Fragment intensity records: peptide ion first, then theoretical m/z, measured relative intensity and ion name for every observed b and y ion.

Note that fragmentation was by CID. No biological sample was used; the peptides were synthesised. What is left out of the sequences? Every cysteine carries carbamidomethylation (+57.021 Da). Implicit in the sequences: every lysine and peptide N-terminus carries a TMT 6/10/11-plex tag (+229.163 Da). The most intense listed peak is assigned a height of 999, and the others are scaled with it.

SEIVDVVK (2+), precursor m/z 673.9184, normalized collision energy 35
(317.20,80)(b1)  (345.22,10)(y4++)  (376.28,440)(y1)  (446.24,400)(b2)  (475.34,240)(y2)  (515.82,10)(y7++)  (559.33,360)(b3)  (574.41,899)(y3)  (658.40,260)(b4)  (689.44,290)(y4)
(773.42,999)(b5)  (788.51,330)(y5)  (872.49,250)(b6)  (901.59,190)(y6)  (971.56,220)(b7)  (1030.63,70)(y7)

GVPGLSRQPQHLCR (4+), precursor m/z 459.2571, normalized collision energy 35
(175.12,70)(y1)  (224.62,10)(y3++)  (238.46,20)(y5+++)  (287.19,40)(b1)  (293.15,180)(y4++)  (313.49,30)(y7+++)  (335.15,200)(y2)  (357.18,10)(y5++)  (365.53,40)(y8+++)  (386.26,460)(b2)
(394.54,110)(y9+++)  (405.71,90)(y6++)  (432.23,200)(y10+++)  (448.23,819)(y3)  (451.24,130)(y11+++)  (462.93,50)(b11+++)  (483.31,410)(b3)  (500.63,120)(b12+++)  (512.81,280)(b8++)  (516.61,110)(y13+++)
(540.33,509)(b4)  (547.79,130)(y8++)  (553.97,60)(b13+++)  (561.34,60)(b9++)  (585.29,420)(y4)  (591.30,759)(y9++)  (625.36,999)(b10++)  (647.84,150)(y10++)  (653.42,70)(b5)  (676.35,310)(y11++)
(693.89,110)(b11++)  (713.35,10)(y5)  (724.88,90)(y12++)  (740.45,10)(b6)  (810.40,20)(y6)

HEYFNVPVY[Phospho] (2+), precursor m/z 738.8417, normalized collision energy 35
(361.12,40)(y2)  (458.17,839)(y3)  (460.73,30)(b5++)  (496.27,30)(b2)  (510.26,40)(b6++)  (557.24,60)(y4)  (558.79,20)(b7++)  (608.32,140)(b8++)  (659.34,50)(b3)  (671.28,50)(y5)
(806.40,30)(b4)  (818.35,10)(y6)  (920.45,70)(b5)  (981.41,10)(y7)  (1019.51,999)(b6)

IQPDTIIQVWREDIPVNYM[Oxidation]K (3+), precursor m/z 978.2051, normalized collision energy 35
(343.25,80)(b1)  (376.28,40)(y1)  (471.31,120)(b2)  (683.39,120)(b4)  (790.46,40)(b11++)  (897.52,40)(b6)  (912.50,999)(b13++)  (996.54,120)(y6)  (1010.61,40)(b7)  (1109.62,160)(y7)
(1124.12,40)(b17++)  (1125.61,120)(y16++)  (1205.65,40)(b18++)  (1231.65,120)(y18++)  (1237.74,40)(b9)  (1295.68,40)(y19++)

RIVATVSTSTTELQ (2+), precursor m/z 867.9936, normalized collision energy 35
(260.16,20)(y2)  (386.27,30)(b1)  (478.81,10)(b7++)  (490.25,10)(y4)  (499.36,30)(b2)  (529.33,20)(b8++)  (572.85,30)(b9++)  (598.42,60)(b3)  (623.37,60)(b10++)  (669.46,60)(b4)
(673.90,120)(b11++)  (678.33,20)(y6)  (738.42,999)(b12++)  (770.51,70)(b5)  (779.38,20)(y7)  (794.96,809)(b13++)  (869.58,20)(b6)  (956.61,70)(b7)  (1057.66,70)(b8)  (1137.56,10)(y11)
(1144.69,50)(b9)  (1236.63,20)(y12)  (1245.74,60)(b10)  (1346.78,50)(b11)  (1475.83,130)(b12)  (1588.91,80)(b13)

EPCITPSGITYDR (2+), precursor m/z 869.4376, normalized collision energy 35
(359.21,380)(b1)  (453.21,10)(y3)  (456.27,20)(b2)  (554.26,30)(y4)  (616.30,50)(b3)  (641.81,10)(y11++)  (667.34,20)(y5)  (690.33,50)(y12++)  (724.36,30)(y6)  (729.38,120)(b4)
(811.39,30)(y7)  (830.43,200)(b5)  (908.45,270)(y8)  (1009.49,180)(y9)  (1014.51,20)(b7)  (1071.53,40)(b8)  (1122.58,80)(y10)  (1184.62,70)(b9)  (1282.61,30)(y11)  (1285.67,30)(b10)
(1379.66,999)(y12)  (1448.73,10)(b11)  (1563.76,250)(b12)

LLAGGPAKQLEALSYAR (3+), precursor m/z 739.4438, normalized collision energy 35
(248.63,20)(y4++)  (343.25,320)(b1)  (409.22,20)(y3)  (456.34,270)(b2)  (461.75,10)(y8++)  (496.25,100)(y4)  (525.78,20)(y9++)  (527.38,210)(b3)  (583.89,220)(b8++)  (584.40,220)(b4)
(609.34,70)(y5)  (641.42,160)(b5)  (647.92,390)(b9++)  (680.37,330)(y6)  (704.46,300)(b10++)  (768.98,380)(b11++)  (788.46,190)(y12++)  (804.50,400)(b12++)  (809.42,180)(y7)  (816.97,170)(y13++)
(845.48,340)(y14++)  (861.04,150)(b13++)  (881.00,400)(y15++)  (904.56,150)(b14++)  (922.50,130)(y8)  (937.54,999)(y16++)  (986.09,80)(b15++)  (1021.61,370)(b16++)  (1050.56,120)(y9)  (1166.77,10)(b8)
(1407.82,20)(y10)  (1536.95,10)(b11)  (1689.95,10)(y14)